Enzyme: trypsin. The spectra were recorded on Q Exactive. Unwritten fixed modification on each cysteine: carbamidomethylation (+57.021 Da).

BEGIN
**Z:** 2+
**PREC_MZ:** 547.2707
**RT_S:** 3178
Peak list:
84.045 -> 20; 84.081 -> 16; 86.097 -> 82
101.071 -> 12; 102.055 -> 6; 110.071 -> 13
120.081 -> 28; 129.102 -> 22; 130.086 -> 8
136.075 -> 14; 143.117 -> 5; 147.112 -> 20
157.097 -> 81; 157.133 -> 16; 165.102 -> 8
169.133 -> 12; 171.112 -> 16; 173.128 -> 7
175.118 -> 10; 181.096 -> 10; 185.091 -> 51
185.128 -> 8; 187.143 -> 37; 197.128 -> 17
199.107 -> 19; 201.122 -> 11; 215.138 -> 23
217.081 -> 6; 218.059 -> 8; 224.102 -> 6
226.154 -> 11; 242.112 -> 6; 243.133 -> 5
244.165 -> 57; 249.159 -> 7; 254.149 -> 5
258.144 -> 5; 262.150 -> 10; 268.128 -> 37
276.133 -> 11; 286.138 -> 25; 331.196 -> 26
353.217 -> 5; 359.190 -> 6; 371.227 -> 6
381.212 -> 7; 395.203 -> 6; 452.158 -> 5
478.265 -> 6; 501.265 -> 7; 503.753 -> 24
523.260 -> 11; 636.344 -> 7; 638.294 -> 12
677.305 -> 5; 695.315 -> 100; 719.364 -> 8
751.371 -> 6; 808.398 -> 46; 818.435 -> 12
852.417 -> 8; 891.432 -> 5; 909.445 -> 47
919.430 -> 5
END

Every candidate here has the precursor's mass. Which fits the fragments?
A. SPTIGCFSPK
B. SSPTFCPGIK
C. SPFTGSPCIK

The peptide is SPTIGCFSPK (A).

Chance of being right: 0.99
Peaks accounted for: immonium K-17 84.081, immonium L/I 86.097, immonium F 120.081, y1-18 129.102, y1-17 130.086, int(IG-28) 143.117, y1 147.112, a2 157.097, int(IG) 171.112, int(PT-18) 181.096, b2 185.091, int(TI-28) 187.143, int(TI-18) 197.128, int(PT) 199.107, int(TI) 215.138, int(GC) 218.059, y2-18 226.154, y2 244.165, a3 258.144, b3-18 268.128, b3 286.138, y3 331.196, b4-18 381.212, int(GCFS) 452.158, y4 478.265, y9(2+) 503.753, y5 638.294, y6-18 677.305, y6 695.315, y7 808.398, y8-18 891.432, y8 909.445